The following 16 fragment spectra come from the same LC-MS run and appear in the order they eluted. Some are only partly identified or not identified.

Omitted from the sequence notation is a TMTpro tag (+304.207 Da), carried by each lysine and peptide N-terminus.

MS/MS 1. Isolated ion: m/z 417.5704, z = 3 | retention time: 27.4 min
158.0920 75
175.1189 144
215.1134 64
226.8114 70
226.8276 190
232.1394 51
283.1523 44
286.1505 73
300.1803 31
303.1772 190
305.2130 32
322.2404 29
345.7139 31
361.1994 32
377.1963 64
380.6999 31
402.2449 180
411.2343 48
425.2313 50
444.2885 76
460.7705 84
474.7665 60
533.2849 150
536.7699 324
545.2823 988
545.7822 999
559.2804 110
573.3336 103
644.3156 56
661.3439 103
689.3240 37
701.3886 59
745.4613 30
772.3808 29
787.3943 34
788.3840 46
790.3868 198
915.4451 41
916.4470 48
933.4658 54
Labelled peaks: y(1) +R = 175.1189 | y(2) +G = 232.1394 | y(3) +A = 303.1772 | y(4) +V = 402.2449 | y(5) +M = 533.2849 | y(6) +Q = 661.3439 | y(7) +E = 790.3868 | b(4)^2 = 425.2313 | b(5)^2 +V = 474.7665 | y(1)-NH3 = 158.0920 | y(2)-NH3 = 215.1134 | y(3)-NH3 = 286.1505 | y(6)-NH3 = 644.3156 | y(7)-H2O = 772.3808 | b(2)-NH3 = 573.3336 | b(3)-NH3 = 701.3886 | cleaved tag = 305.2130
Putative IDs:
1. REQMVAGR (99%)

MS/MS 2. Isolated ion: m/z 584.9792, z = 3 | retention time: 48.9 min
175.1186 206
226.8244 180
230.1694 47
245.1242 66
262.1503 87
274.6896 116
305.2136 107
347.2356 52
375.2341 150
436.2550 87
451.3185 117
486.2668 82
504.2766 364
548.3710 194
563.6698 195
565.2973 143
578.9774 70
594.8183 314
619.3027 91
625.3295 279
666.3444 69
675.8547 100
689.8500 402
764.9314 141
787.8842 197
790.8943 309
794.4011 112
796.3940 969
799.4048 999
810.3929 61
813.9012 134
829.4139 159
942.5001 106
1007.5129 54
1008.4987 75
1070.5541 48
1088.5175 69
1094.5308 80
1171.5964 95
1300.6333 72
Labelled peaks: y(1) +R = 175.1186 | y(2) +S = 262.1503 | y(3) +I = 375.2341 | y(4) +E = 504.2766 | y(5) +D = 619.3027 | y(10)^2 = 594.8183 | b(1) +M = 436.2550 | b(2) +E = 565.2973 | b(3) +T = 666.3444 | b(4) +Q = 794.4011 | b(8)^2 = 625.3295 | b(9)^2 +E = 689.8500 | y(2)-NH3 = 245.1242 | y(4)-H2O = 486.2668 | y(7)-NH3 = 829.4139 | y(8)-NH3 = 942.5001 | y(9)-NH3 = 1070.5541 | y(10)-NH3 = 1171.5964 | precursor-H2O^3 = 578.9774 | cleaved tag = 305.2136
Putative IDs:
1. METQIRADEISR (99%)

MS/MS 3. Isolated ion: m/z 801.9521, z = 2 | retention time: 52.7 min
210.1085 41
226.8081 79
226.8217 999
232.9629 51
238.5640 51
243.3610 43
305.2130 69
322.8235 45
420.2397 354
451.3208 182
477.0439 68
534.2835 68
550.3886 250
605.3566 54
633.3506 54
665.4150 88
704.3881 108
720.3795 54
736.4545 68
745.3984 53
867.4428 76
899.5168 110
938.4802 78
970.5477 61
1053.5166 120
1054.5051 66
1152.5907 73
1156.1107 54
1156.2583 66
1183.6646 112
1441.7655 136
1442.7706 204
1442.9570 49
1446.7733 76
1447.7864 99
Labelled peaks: y(1) +K = 451.3208 | y(2) +V = 550.3886 | y(3) +D = 665.4150 | y(4) +A = 736.4545 | y(5) +Y = 899.5168 | y(6) +A = 970.5477 | y(8) +NV = 1183.6646 | b(1) +D = 420.2397 | b(2) +N = 534.2835 | b(3) +V = 633.3506 | b(4) +A = 704.3881 | b(5) +Y = 867.4428 | b(6) +A = 938.4802 | b(7) +D = 1053.5166 | b(8) +V = 1152.5907 | a(3) = 605.3566 | cleaved tag = 305.2130
Putative IDs:
1. DNVAYADVK (99%)

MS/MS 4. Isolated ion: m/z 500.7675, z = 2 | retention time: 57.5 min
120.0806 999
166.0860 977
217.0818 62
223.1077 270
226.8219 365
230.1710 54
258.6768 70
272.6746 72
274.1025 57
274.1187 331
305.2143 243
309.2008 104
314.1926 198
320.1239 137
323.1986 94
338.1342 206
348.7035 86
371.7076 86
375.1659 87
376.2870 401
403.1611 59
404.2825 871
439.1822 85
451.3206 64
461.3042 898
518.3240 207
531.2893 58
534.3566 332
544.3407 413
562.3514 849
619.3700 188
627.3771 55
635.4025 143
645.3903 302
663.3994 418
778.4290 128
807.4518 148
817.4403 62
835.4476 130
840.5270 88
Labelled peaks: y(1) +F = 166.0860 | y(2) +G = 223.1077 | y(3) +D = 338.1342 | y(4) +T = 439.1822 | b(1) +V = 404.2825 | b(2) +G = 461.3042 | b(3) +T = 562.3514 | b(4) +T = 663.3994 | b(5) +D = 778.4290 | b(6) +G = 835.4476 | y(3)-H2O = 320.1239 | b(3)-H2O = 544.3407 | b(4)-H2O = 645.3903 | b(6)-H2O = 817.4403 | a(1) = 376.2870 | a(3) = 534.3566 | a(4) = 635.4025 | a(6) = 807.4518 | int(TD) = 217.0818 | int(TDG) = 274.1025 | Imm-F = 120.0806 | cleaved tag = 305.2143
Putative IDs:
1. VGTTDGF (99%)

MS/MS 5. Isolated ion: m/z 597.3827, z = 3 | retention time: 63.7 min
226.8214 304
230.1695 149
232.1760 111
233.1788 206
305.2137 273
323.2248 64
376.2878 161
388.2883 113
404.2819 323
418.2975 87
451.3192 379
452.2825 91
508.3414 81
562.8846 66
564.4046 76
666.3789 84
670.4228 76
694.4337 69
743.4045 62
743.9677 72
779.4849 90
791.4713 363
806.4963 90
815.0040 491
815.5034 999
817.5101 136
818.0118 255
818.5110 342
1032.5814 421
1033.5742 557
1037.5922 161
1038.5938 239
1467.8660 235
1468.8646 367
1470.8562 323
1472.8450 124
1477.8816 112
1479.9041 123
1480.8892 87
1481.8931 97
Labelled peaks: y(1) +K = 451.3192 | y(2) +L = 564.4046 | b(1) +V = 404.2819 | b(6)^2 = 670.4228 | a(1) = 376.2878 | cleaved tag = 305.2137
Putative IDs:
1. VKEFNLK (45%)
2. LKDFNIK (15%)

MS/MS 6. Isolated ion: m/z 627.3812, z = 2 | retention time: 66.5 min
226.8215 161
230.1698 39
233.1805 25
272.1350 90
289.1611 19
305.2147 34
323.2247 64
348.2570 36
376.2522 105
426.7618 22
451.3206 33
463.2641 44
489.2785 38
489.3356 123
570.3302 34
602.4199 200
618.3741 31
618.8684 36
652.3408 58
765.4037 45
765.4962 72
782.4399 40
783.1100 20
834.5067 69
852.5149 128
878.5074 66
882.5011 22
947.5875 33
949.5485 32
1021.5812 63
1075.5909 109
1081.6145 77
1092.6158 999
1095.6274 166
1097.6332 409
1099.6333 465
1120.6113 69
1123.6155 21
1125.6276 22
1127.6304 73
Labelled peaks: y(2) +NR = 289.1611 | y(4) +SI = 489.2785 | y(5) +Y = 652.3408 | y(7) +LL = 878.5074 | b(1) +A = 376.2522 | b(2) +L = 489.3356 | b(3) +L = 602.4199 | b(5) +YS = 852.5149 | y(2)-NH3 = 272.1350 | b(5)-H2O = 834.5067 | b(6)-H2O = 947.5875 | a(1) = 348.2570 | precursor-H2O^2 = 618.3741 | precursor-NH3^2 = 618.8684 | cleaved tag = 305.2147
Putative IDs:
1. ALLYSINR (99%)

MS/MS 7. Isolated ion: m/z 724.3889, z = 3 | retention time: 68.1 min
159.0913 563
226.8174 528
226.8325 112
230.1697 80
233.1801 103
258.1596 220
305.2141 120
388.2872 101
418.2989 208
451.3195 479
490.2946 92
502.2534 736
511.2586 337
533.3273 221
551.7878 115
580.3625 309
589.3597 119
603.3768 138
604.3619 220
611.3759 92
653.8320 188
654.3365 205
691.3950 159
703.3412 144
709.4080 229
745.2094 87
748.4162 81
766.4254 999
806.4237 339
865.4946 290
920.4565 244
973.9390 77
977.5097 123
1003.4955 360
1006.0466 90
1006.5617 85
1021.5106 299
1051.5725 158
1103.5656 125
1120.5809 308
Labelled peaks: y(1) +K = 451.3195 | y(2) +E = 580.3625 | y(3) +E = 709.4080 | y(4) +G = 766.4254 | y(5) +V = 865.4946 | y(6) +W = 1051.5725 | b(1) +I = 418.2989 | b(2) +D = 533.3273 | b(3) +A = 604.3619 | b(4) +S = 691.3950 | b(5) +D = 806.4237 | b(6) +N = 920.4565 | b(7) +T = 1021.5106 | b(8) +V = 1120.5809 | y(4)-H2O = 748.4162 | b(7)-H2O = 1003.4955 | Imm-W = 159.0913 | cleaved tag = 305.2141
Putative IDs:
1. IDASDNTVWVGEEK (99%)

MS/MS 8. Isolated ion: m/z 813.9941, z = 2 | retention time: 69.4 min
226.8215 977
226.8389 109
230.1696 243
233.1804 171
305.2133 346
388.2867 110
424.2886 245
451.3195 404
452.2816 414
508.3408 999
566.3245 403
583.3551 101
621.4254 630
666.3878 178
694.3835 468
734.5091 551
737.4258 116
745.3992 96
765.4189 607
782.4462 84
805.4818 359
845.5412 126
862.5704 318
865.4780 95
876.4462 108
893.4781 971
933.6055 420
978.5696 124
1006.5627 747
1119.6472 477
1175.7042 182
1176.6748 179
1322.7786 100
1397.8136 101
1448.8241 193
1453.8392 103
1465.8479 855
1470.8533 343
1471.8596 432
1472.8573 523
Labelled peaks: y(1) +K = 451.3195 | y(2) +G = 508.3408 | y(3) +L = 621.4254 | y(4) +L = 734.5091 | y(5) +Q = 862.5704 | y(6) +A = 933.6055 | y(8) +NQ = 1175.7042 | b(1) +F = 452.2816 | b(2) +N = 566.3245 | b(3) +Q = 694.3835 | b(4) +A = 765.4189 | b(5) +Q = 893.4781 | b(6) +L = 1006.5627 | b(7) +L = 1119.6472 | b(8) +G = 1176.6748 | y(5)-NH3 = 845.5412 | b(5)-NH3 = 876.4462 | a(1) = 424.2886 | a(3) = 666.3878 | a(4) = 737.4258 | a(5) = 865.4780 | a(6) = 978.5696 | precursor-NH3^2 = 805.4818 | cleaved tag = 305.2133
Putative IDs:
1. FNQAQLLGK (99%)

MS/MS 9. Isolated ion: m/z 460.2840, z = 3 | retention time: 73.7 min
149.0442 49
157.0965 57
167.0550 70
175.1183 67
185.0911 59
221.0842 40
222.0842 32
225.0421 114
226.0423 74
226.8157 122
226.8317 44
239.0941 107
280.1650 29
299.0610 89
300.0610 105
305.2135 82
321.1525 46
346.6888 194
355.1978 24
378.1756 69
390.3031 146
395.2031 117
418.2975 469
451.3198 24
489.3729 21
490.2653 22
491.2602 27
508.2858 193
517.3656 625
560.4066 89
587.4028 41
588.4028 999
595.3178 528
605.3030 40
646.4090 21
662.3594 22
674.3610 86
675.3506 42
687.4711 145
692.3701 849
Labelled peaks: y(1) +R = 175.1183 | y(3) +GY = 395.2031 | y(4) +L = 508.2858 | y(5) +S = 595.3178 | y(6) +P = 692.3701 | y(6)^2 = 346.6888 | b(1) +I = 418.2975 | b(2) +V = 517.3656 | b(3) +A = 588.4028 | b(4) +V = 687.4711 | y(2)-NH3 = 321.1525 | y(3)-NH3 = 378.1756 | y(4)-NH3 = 491.2602 | y(6)-H2O = 674.3610 | y(6)-NH3 = 675.3506 | a(1) = 390.3031 | a(2) = 489.3729 | a(3) = 560.4066 | int(PS-CO) = 157.0965 | int(PS) = 185.0911 | int(AVPS) = 355.1978 | cleaved tag = 305.2135
Putative IDs:
1. IVAVPSLGYR (99%)

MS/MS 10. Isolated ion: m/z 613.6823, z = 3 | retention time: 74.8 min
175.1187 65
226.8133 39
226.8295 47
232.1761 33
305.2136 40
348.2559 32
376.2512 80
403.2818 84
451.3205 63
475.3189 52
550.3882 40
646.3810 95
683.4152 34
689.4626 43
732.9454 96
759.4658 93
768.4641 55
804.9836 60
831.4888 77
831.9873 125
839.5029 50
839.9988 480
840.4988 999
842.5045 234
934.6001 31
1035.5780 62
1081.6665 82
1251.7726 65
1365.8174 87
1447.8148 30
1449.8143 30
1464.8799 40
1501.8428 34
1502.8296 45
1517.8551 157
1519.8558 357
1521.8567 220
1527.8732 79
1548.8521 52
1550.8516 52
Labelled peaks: y(1) +K = 451.3205 | y(2) +V = 550.3882 | cleaved tag = 305.2136
Putative IDs:
1. GFFSSNVM(ox)VVK (60%)
Likely interfering peptide: AVNGLFEVVKR, 3+, precursor 614.05. Ions: y(1) = 175.1187 | b(2) = 475.3189 | b(4) = 646.3810 | b(5) = 759.4658 | y(5) = 934.6001 | b(7) = 1035.5780 | y(6) = 1081.6665 | y(8) = 1251.7726 | y(9) = 1365.8174 | y(10) = 1464.8799

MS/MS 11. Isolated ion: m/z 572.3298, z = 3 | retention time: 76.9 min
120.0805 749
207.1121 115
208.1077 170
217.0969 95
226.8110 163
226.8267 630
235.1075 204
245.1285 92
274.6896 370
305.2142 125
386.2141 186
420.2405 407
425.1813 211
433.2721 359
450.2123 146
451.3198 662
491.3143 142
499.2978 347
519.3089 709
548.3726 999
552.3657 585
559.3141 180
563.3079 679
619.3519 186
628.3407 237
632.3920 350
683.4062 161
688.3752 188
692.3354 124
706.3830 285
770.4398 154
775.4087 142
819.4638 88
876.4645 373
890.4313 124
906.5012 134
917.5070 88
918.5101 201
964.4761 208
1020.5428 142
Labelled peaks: y(1) +K = 451.3198 | y(2) +P = 548.3726 | y(2)^2 = 274.6896 | b(1) +Q = 433.2721 | b(2) +W = 619.3519 | b(3) +S = 706.3830 | b(4) +L = 819.4638 | b(5) +S = 906.5012 | b(6) +N = 1020.5428 | b(3)-H2O = 688.3752 | Imm-F = 120.0805 | cleaved tag = 305.2142
Putative IDs:
1. QWSLSNFPK (99%)
Likely interfering peptide: DVLEDFEIQM(ox)R, 3+, precursor 572.29. Ions: y(3) = 450.2123 | b(2) = 519.3089 | b(3) = 632.3920 | y(5) = 692.3354 | b(5) = 876.4645

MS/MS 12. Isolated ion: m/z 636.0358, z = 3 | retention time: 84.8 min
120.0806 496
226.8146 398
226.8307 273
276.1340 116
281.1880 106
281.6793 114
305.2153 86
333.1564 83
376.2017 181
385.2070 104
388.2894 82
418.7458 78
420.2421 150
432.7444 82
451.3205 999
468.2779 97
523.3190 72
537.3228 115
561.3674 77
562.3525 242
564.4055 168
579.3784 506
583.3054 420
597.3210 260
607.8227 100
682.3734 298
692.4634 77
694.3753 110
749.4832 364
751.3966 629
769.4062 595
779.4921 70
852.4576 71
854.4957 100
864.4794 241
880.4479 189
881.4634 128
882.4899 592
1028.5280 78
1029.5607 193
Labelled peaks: y(1) +K = 451.3205 | y(2) +Q = 579.3784 | y(3) +L = 692.4634 | y(4) +G = 749.4832 | b(1) +D = 420.2421 | b(2) +Y = 583.3054 | b(3) +V = 682.3734 | b(4) +S = 769.4062 | b(5) +L = 882.4899 | b(6) +F = 1029.5607 | y(2)-H2O = 561.3674 | y(2)-NH3 = 562.3525 | y(2)-NH3^2 = 281.6793 | b(4)-H2O = 751.3966 | b(5)-H2O = 864.4794 | a(5) = 854.4957 | int(FQ) = 276.1340 | int(FQG) = 333.1564 | Imm-F = 120.0806 | cleaved tag = 305.2153
Putative IDs:
1. DYVSLFQGLQK (99%)

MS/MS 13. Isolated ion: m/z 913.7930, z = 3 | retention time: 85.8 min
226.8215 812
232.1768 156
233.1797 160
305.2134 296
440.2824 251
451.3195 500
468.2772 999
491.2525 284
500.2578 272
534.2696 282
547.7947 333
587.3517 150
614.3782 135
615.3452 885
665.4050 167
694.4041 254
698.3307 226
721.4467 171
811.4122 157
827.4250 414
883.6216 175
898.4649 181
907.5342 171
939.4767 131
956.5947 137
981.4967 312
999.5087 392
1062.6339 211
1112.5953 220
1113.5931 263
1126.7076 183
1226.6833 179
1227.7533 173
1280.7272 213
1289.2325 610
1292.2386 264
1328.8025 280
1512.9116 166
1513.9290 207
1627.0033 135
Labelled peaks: y(1) +K = 451.3195 | y(3) +NE = 694.4041 | b(3) +DYD = 698.3307 | b(4) +L = 811.4122 | b(5) +Q = 939.4767 | cleaved tag = 305.2134
Putative IDs:
1. DYDLQQMVLEYDDINEK (60%)
2. DYDLQQMVLEYDDLNEK (30%)

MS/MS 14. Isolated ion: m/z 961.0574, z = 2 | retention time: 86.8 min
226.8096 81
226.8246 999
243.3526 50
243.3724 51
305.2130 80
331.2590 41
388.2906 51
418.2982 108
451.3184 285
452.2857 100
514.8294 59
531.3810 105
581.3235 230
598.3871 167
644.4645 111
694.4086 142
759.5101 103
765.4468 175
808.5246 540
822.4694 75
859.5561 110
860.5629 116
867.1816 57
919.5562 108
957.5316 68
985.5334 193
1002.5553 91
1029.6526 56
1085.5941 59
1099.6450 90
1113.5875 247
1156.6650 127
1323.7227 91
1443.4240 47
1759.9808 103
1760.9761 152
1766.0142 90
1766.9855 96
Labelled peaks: y(1) +K = 451.3184 | y(2) +F = 598.3871 | y(4) +PL = 808.5246 | y(6) +YQ = 1099.6450 | y(7) +G = 1156.6650 | b(1) +F = 452.2857 | b(2) +E = 581.3235 | b(3) +L = 694.4086 | b(4) +A = 765.4468 | b(5) +G = 822.4694 | b(6) +Y = 985.5334 | b(7) +Q = 1113.5875 | b(9) +PL = 1323.7227 | y(5)-NH3 = 919.5562 | a(6) = 957.5316 | a(7) = 1085.5941 | cleaved tag = 305.2130
Putative IDs:
1. FELAGYQPLFK (99%)

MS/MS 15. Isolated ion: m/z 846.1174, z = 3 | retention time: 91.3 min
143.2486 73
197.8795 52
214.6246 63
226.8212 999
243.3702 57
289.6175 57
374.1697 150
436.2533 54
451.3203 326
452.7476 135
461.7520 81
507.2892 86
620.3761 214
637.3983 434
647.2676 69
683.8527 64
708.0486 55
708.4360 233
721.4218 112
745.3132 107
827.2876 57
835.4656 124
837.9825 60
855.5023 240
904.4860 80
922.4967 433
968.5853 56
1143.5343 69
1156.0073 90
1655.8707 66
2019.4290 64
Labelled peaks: y(1) +K = 451.3203 | y(2) +W = 637.3983 | y(3) +A = 708.4360 | y(4) +F = 855.5023 | y(5) +I = 968.5853 | b(1) +M = 436.2533 | b(2) +A = 507.2892 | b(3) +L = 620.3761 | b(4) +T = 721.4218 | b(5) +N = 835.4656 | b(6) +S = 922.4967 | b(6)-H2O = 904.4860 | int(PFE) = 374.1697 | int(PFEASD) = 647.2676
Putative IDs:
1. MALTNSPFEASDIFAWK (99%)

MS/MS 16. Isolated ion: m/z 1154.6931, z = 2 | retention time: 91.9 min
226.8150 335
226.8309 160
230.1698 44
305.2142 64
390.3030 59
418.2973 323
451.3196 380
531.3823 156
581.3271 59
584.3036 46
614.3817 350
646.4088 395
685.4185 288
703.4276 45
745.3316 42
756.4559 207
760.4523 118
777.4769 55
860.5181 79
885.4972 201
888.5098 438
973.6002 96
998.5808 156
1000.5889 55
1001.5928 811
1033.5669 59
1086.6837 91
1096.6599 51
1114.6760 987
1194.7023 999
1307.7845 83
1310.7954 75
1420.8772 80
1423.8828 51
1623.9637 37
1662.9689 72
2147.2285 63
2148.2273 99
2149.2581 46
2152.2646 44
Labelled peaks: y(1) +K = 451.3196 | y(2) +Y = 614.3817 | y(3) +A = 685.4185 | y(4) +A = 756.4559 | y(5) +E = 885.4972 | y(6) +L = 998.5808 | y(8) +PV = 1194.7023 | y(9) +I = 1307.7845 | y(10) +L = 1420.8772 | y(13) +GGQ = 1662.9689 | b(1) +L = 418.2973 | b(2) +L = 531.3823 | b(3) +D = 646.4088 | b(4) +G = 703.4276 | b(5) +G = 760.4523 | b(6) +Q = 888.5098 | b(7) +L = 1001.5928 | b(8) +I = 1114.6760 | b(10) +PV = 1310.7954 | b(11) +L = 1423.8828 | b(13) +EA = 1623.9637 | b(8)-H2O = 1096.6599 | a(1) = 390.3030 | a(6) = 860.5181 | a(7) = 973.6002 | a(8) = 1086.6837 | int(PVLEAA) = 581.3271 | cleaved tag = 305.2142
Putative IDs:
1. LLDGGQLIPVLEAAYK (99%)

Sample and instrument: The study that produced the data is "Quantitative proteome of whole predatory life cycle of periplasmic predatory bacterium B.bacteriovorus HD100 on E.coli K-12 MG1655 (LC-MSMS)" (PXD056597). Sample origin: Bdellovibrio bacteriovorus HD100. Peptides were produced with trypsin as the protease. Tandem mass spectra were obtained on Orbitrap Fusion Lumos.